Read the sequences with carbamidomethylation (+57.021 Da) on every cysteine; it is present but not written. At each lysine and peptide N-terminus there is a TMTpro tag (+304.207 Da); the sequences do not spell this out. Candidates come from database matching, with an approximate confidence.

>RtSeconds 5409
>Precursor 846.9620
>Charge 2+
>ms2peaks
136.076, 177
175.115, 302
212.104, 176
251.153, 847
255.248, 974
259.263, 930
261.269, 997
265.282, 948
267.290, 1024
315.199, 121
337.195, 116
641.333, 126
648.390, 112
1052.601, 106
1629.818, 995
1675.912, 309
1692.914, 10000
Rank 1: TIEYLQPNPASR
Confidence in the match: 60%
Marked peaks: 136.076 is imm Y, 641.333 is y6, 648.390 is b3, 1052.601 is b6, 1692.914 is p

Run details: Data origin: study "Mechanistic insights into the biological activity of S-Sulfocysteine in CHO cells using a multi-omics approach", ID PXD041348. The sample was obtained from Cricetulus griseus. The sample was digested using trypsin. Analysis was carried out on timsTOF Pro.